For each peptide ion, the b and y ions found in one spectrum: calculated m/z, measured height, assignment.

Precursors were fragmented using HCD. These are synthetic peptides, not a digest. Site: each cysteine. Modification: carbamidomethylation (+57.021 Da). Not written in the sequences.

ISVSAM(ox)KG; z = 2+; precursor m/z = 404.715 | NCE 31
201.123|56% [b2]
204.134|47% [y2]
351.170|53% [y3]
422.207|33% [y4]
509.239|100% [y5]
608.307|53% [y6]
695.339|100% [y7]

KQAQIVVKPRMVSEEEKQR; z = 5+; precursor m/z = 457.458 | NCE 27
175.119|15% [y1]
216.140|3% [y3²⁺]
280.661|13% [y4²⁺]
285.174|3% [b5²⁺]
303.178|10% [y2]
328.198|4% [b3]
345.182|3% [y5²⁺]
431.272|3% [y3]
456.257|22% [b4]
463.570|19% [y11³⁺]
506.268|19% [y12³⁺]
539.291|100% [y13³⁺]
569.341|28% [b5]
572.314|63% [y14³⁺]
575.322|13% [b15³⁺]
610.008|16% [y15³⁺]
668.409|4% [b6]
694.851|37% [y11²⁺]
758.899|10% [y12²⁺]
808.433|6% [y13²⁺]
857.967|3% [y14²⁺]

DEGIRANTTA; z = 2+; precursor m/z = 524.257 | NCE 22
191.103|85% [y2]
245.077|92% [b2]
292.150|18% [y3]
302.098|38% [b3]
378.685|8% [b7²⁺]
402.222|8% [y8²⁺]
406.193|8% [y4]
415.182|18% [b4]
429.209|50% [b8²⁺]
466.743|5% [y9²⁺]
477.230|8% [y5]
479.733|100% [b9²⁺]
571.283|18% [b5]
633.331|48% [y6]
642.321|10% [b6]
746.416|8% [y7]
756.363|32% [b7]
803.437|77% [y8]
857.411|88% [b8]
958.459|12% [b9]

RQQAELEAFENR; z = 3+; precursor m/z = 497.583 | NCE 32
175.119|6% [y1]
207.116|5% [b3²⁺]
242.635|5% [b4²⁺]
283.140|7% [y4²⁺]
285.167|6% [b2]
289.162|23% [y2]
307.156|5% [b5²⁺]
318.659|1% [y5²⁺]
363.698|2% [b6²⁺]
413.226|18% [b3]
418.204|30% [y3]
428.220|2% [b7²⁺]
484.263|24% [b4]
565.273|48% [y4]
613.305|100% [b5]
636.310|72% [y5]
726.389|36% [b6]
765.353|38% [y6]
855.432|24% [b7]
878.437|12% [y7]
926.469|8% [b8]
1007.479|2% [y8]

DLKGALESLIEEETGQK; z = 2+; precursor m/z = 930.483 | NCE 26
147.113|6% [y1]
229.118|2% [b2]
275.171|2% [y2]
332.193|8% [y3]
357.213|8% [b3]
414.235|13% [b4]
433.241|18% [y4]
485.272|30% [b5]
562.283|12% [y5]
598.356|26% [b6]
691.326|17% [y6]
727.398|20% [b7]
764.891|2% [b14²⁺]
814.430|7% [b8]
816.428|100% [y15²⁺]
820.368|35% [y7]
857.431|4% [b16²⁺]
872.970|70% [y16²⁺]
927.515|15% [b9]
933.452|32% [y8]
1040.599|14% [b10]
1046.536|17% [y9]
1133.568|52% [y10]
1169.641|10% [b11]
1262.611|58% [y11]
1298.684|5% [b12]
1375.695|40% [y12]
1427.726|9% [b13]
1446.732|17% [y13]
1503.754|83% [y14]
1528.774|4% [b14]
1585.796|2% [b15]
1631.849|3% [y15]
1713.854|3% [b16]

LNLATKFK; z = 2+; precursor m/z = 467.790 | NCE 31
147.113|8% [y1]
228.134|100% [b2]
294.181|19% [y2]
341.218|13% [b3]
354.226|6% [y6²⁺]
411.248|14% [y7²⁺]
422.276|10% [y3]
523.324|34% [y4]
594.361|71% [y5]
707.445|77% [y6]
788.466|2% [b7]
821.488|41% [y7]